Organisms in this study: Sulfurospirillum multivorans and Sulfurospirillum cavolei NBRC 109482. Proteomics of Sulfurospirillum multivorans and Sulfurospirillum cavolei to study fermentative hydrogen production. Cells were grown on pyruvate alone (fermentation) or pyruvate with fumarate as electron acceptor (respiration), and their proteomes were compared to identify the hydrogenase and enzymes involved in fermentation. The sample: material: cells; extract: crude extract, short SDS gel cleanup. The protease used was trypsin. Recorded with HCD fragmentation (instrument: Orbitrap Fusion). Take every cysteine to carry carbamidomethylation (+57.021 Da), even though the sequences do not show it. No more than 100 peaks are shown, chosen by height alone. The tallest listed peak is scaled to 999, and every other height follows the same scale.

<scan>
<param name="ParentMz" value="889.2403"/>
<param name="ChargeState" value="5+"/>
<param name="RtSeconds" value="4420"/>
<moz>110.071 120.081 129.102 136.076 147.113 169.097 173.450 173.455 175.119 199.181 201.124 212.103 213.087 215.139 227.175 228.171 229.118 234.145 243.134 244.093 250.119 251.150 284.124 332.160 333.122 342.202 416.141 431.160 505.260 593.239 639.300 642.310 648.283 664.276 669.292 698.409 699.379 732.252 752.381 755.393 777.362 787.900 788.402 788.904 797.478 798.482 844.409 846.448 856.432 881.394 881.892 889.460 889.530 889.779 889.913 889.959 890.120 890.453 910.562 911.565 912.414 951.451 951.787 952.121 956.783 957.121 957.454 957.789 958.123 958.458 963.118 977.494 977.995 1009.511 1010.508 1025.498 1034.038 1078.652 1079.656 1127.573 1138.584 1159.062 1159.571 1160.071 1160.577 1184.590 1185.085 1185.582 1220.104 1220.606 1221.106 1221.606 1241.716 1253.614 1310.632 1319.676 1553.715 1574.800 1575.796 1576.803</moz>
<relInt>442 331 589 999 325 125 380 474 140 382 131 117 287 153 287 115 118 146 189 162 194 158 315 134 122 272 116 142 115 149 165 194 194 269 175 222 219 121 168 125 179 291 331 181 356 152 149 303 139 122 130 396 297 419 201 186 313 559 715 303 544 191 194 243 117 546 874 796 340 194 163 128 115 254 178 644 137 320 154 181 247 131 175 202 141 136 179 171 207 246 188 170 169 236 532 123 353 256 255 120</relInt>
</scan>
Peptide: VKVELEVLPAYM[+15.9949]NAPDAM[+15.9949]ADDAIEIHPGTPNVYFTNHISK
Conf.: high
Other candidates: none found
Mods: oxidation on M12 and oxidation on M18
Formula: C198H305N49O63S2
Calculated monoisotopic mass: 4441.1610 Da
Backbone bonds with an ion: 19 of 39
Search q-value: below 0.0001
Taxon: Sulfurospirillum multivorans
Order not shown by the fragments: V1-K2, V3-E6, P9-A10, M12-A14, P15-M18, D20-A22, E24-I25, P27-T29, P30-V32, T35-I38
Ions assigned: [(136.076, "immonium Y"), (957.454, "y26^3+ M+1"), (957.789, "y26^3+ M+2"), (910.562, "b8"), (129.102, "y1-H2O"), (957.121, "y26^3+"), (110.071, "immonium H"), (797.478, "b7"), (958.123, "y26^3+ M+3"), (788.402, "y14^2+ M+1"), (120.081, "immonium F"), (147.113, "y1"), (1078.652, "b10"), (284.124, "int APD"), (911.565, "b8 M+1"), (846.448, "y7"), (787.900, "y14^2+"), (213.087, "int PD"), (342.202, "int VEL"), (664.276, "int PAYM[+15.9949]NA"), (1574.800, "y14"), (1575.796, "y14 M+1"), (1009.511, "y8"), (1220.606, "y22^2+ M+1"), (698.409, "b6"), (699.379, "y6"), (1220.104, "y22^2+"), (243.134, "int EL"), (1221.106, "y22^2+ M+2"), (788.904, "y14^2+ M+2"), (1185.085, "y21^2+ M+1"), (1010.508, "y8 M+1"), (1185.582, "y21^2+ M+2"), (1221.606, "y22^2+ M+3"), (1241.716, "b11"), (251.150, "int IH"), (1079.656, "b10 M+1"), (215.139, "int EL-CO"), (798.482, "b7 M+1"), (593.239, "int PAYM[+15.9949]N"), (234.145, "y2"), (431.160, "int PDAM[+15.9949]"), (856.432, "y15^2+"), (1034.038, "y18^2+"), (1184.590, "y21^2+"), (332.160, "int PAY"), (201.124, "int IS"), (977.494, "y17^2+"), (169.097, "int PA"), (1319.676, "y11"), (333.122, "int M[+15.9949]NA"), (1576.803, "y14 M+2"), (229.118, "int VE"), (212.103, "int PN"), (977.995, "y17^2+ M+1"), (228.171, "b2"), (505.260, "y8^2+")]